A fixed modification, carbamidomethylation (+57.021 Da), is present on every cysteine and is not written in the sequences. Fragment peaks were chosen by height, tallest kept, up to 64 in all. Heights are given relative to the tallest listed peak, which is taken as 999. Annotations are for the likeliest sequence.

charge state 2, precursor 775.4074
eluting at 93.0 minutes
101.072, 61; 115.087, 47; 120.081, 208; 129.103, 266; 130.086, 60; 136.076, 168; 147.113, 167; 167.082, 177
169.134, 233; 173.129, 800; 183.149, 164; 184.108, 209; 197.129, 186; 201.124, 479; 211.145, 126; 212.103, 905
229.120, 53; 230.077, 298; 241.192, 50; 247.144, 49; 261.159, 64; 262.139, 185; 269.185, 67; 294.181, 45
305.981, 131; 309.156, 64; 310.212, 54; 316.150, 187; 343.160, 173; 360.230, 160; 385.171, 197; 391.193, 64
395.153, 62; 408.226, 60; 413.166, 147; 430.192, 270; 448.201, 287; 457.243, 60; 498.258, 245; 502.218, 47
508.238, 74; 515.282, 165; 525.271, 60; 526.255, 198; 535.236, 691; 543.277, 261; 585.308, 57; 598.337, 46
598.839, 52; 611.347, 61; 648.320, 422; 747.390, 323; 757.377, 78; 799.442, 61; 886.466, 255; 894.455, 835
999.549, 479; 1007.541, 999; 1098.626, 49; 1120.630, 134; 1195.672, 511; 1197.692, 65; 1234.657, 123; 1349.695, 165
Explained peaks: 120.081 [imm. F], 129.103 [y1-H2O], 130.086 [y1-NH3], 147.113 [y1], 173.129 [a2], 201.124 [b2], 229.120 [LD internal], 230.077 [DN internal], 247.144 [FV internal], 261.159 [IF internal], 262.139 [y2], 316.150 [b3], 343.160 [LDN internal], 360.230 [IFV internal], 413.166 [b4-NH3], 430.192 [b4], 448.201 [y4], 515.282 [a5], 525.271 [b5-H2O], 526.255 [b5-NH3], 535.236 [y5], 543.277 [b5], 648.320 [y6], 747.390 [y7], 894.455 [y8], 1007.541 [y9], 1120.630 [y10], 1234.657 [y11], 1349.695 [y12]
Proposed sequence: SLDNIIFVISGEDK
Confidence in the match: 99%
Modifications: none | Theoretical neutral mass: 1548.8035 Da | Share of listed intensity explained: 61% | Bond coverage: 11 of 13 | From protein: Uncharacterized protein (CD630_27160, Q183F1) | Position in protein: 526-539 | Organism: Clostridioides difficile

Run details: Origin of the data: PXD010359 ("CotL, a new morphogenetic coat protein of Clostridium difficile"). Species of origin: Clostridioides difficile 630. Sample details: strain: 630; material: spores; extract: total spore proteins, urea 8 M. The enzyme used for digestion was trypsin. How were the spectra acquired? On Q Exactive HF, using HCD.